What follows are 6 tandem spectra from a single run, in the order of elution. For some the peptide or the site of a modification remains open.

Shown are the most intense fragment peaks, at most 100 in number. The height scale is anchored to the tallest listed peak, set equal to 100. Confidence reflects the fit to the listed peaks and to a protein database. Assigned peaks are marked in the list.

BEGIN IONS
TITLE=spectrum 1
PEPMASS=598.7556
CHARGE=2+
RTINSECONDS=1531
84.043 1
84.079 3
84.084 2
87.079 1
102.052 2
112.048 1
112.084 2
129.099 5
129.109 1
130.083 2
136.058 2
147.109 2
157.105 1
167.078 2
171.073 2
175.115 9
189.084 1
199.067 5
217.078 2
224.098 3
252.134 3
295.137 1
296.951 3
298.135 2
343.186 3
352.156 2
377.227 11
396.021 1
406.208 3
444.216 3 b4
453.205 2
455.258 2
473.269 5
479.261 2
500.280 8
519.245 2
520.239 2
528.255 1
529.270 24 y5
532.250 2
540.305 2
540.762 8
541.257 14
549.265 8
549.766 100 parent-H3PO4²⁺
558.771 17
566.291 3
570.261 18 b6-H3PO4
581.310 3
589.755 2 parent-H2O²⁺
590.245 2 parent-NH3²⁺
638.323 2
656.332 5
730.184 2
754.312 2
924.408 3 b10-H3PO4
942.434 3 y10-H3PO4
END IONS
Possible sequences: {"RSAEGS(ph)PGAER": "90%"}
Backbone bonds with an ion: 2 of 10
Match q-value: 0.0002
Residues the ladder does not order: R1-E4, G5-S6, P7-R11

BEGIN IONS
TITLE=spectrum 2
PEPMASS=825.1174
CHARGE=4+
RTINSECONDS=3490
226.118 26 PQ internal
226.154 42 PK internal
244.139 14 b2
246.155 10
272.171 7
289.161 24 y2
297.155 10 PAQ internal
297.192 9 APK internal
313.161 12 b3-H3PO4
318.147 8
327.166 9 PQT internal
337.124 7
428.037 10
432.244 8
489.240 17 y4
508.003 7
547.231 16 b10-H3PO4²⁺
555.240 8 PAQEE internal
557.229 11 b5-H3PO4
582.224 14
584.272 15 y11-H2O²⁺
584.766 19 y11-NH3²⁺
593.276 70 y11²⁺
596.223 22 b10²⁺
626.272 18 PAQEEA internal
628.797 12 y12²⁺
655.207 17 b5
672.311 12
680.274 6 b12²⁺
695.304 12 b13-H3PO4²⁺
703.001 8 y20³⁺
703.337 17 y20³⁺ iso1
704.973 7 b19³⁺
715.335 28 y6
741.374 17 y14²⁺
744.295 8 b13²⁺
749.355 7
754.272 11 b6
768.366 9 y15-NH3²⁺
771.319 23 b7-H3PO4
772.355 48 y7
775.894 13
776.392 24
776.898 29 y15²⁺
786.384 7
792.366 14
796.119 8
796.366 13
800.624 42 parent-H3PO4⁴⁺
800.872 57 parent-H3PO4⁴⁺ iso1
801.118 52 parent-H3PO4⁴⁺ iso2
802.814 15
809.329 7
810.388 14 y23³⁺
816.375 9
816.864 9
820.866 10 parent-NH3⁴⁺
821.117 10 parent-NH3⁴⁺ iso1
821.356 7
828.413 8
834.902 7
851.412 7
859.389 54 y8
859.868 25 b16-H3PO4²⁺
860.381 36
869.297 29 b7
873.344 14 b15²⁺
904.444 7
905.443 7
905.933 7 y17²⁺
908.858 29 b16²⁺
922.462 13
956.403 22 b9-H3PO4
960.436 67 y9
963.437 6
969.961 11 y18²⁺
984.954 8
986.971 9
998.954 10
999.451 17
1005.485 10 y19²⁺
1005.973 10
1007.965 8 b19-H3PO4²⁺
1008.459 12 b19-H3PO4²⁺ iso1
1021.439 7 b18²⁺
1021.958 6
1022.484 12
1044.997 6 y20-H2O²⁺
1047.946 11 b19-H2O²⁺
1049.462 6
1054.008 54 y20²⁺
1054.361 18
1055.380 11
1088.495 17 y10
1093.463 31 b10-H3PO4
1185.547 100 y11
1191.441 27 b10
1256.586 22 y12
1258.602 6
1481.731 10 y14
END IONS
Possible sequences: {"RSS(ph)EDVDGQHPAQEEAPKAPQTSGPEAENR": "80%", "RS(ph)SEDVDGQHPAQEEAPKAPQTSGPEAENR": "20%"}

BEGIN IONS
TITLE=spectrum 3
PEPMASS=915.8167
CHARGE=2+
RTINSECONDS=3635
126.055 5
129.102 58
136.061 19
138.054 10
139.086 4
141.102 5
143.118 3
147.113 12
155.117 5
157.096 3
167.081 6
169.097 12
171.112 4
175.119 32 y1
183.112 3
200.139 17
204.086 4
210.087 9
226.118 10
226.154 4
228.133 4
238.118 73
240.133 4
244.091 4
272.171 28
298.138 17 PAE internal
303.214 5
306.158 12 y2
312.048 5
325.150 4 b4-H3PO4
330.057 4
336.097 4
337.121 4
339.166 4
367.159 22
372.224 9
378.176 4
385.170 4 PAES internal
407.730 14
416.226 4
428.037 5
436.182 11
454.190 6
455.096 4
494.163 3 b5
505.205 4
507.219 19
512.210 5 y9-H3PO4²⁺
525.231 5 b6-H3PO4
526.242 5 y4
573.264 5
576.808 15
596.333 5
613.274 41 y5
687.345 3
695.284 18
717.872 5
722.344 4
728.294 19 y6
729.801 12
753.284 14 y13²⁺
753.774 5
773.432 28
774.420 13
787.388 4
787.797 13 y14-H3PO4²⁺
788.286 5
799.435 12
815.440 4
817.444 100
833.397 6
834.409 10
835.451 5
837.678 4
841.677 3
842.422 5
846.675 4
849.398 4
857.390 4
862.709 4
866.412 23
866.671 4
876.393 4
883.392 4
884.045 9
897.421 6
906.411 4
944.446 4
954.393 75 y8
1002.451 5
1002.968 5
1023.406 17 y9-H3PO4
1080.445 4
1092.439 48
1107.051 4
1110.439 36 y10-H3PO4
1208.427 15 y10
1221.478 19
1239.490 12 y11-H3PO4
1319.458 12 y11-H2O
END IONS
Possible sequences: {"ASS(ph)PAESS(ph)PEDSGYMR": "95%"}
Backbone bonds with an ion: 9 of 15
Residues the ladder does not order: A1-S3, P4-A5, S7-S8, P9-E10, G13-Y14

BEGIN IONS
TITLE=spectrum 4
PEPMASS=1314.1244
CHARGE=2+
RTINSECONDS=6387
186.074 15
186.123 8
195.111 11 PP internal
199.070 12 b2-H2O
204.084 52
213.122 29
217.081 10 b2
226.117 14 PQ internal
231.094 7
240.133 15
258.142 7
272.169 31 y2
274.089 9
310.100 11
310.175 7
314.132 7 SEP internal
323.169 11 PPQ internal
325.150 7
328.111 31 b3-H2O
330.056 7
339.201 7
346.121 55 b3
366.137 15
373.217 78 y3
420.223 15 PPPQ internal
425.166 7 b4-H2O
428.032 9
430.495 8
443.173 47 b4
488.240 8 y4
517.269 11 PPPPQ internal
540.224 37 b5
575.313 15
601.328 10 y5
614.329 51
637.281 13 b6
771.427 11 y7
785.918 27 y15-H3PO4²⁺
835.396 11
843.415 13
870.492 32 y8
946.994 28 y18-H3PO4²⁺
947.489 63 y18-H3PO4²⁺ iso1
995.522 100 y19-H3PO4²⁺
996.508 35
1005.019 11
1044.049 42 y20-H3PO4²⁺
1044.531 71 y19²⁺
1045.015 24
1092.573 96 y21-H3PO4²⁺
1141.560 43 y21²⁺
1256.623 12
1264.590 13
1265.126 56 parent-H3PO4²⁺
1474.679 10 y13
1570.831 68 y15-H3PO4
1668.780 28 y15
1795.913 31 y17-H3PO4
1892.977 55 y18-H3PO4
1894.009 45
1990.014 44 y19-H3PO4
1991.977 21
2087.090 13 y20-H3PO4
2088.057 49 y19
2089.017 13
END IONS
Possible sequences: {"(ac)-SSEPPPPPQPPTHQAS(ph)VGLLDTPR": "90%", "(ac)-SSEPPPPPQPPT(ph)HQASVGLLDTPR": "5%"}
Backbone bonds with an ion: 13 of 23
Residues the ladder does not order: S1-S2, P7-Q9, T12-S16, G18-L19, P23-R24

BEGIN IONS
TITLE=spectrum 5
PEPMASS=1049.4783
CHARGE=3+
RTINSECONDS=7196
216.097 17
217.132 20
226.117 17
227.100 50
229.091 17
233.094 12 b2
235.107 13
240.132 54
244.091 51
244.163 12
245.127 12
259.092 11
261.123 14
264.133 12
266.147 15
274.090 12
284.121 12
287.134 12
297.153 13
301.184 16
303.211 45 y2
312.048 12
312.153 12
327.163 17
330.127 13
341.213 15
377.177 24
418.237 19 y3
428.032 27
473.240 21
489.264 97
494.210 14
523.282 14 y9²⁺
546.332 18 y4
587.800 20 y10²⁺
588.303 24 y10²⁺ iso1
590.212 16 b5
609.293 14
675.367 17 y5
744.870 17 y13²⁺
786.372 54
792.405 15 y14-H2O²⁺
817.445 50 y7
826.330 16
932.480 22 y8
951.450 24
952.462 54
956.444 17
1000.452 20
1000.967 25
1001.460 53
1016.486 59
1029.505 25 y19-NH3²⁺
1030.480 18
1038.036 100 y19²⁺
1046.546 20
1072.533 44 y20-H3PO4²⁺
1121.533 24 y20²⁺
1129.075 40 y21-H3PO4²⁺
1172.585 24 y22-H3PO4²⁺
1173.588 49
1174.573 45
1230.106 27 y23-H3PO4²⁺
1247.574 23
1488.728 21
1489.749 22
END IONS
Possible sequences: {"MTNNEDSLS(ph)PTSSTLSNLELDAAEKDRK": "95%"}
Backbone bonds with an ion: 13 of 27
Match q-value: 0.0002
Residues the ladder does not order: M1-T2, N3-E5, D6-L8, P10-L15, S16-L18, R27-K28

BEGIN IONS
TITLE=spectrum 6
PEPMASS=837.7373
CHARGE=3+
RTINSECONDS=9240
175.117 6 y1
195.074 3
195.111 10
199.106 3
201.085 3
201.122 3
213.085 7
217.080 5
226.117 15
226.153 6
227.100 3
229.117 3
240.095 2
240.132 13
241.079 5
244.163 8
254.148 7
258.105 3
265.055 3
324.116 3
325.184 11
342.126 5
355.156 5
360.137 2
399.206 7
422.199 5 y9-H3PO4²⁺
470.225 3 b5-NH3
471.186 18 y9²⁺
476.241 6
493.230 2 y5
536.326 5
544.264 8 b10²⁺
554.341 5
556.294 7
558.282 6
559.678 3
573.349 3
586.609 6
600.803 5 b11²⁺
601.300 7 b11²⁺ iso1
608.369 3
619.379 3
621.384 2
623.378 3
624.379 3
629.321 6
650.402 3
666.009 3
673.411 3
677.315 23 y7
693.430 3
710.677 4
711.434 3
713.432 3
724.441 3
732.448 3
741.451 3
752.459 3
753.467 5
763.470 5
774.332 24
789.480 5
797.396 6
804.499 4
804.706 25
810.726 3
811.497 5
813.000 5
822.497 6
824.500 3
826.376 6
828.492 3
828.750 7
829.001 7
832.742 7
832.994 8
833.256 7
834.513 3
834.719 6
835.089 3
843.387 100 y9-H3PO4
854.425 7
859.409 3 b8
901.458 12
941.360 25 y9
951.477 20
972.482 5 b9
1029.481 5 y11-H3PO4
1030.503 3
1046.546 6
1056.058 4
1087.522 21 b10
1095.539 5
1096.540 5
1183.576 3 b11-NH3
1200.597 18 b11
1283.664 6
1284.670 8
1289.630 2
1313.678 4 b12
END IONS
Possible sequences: {"TGNTLEKDLDLLASVPS(ph)PSSSGSR": "90%"}
Backbone bonds with an ion: 9 of 23
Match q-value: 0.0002
Residues the ladder does not order: T1-D8, A13-V15, P16-S17, P18-S19, S20-S23

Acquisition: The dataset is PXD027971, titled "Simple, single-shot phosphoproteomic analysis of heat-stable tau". The study covers Macaca mulatta and Rattus norvegicus. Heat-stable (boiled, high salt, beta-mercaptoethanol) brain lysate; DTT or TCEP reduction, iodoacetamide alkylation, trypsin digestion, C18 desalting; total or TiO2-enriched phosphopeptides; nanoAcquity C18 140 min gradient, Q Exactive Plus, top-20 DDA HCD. Experimental condition: material: dorsolateral prefrontal cortex; time: 25.3 years of age; age group: aged; extract: heat-stable fraction, TiO2 phosphopeptide enrichment. Protease for the digest: trypsin.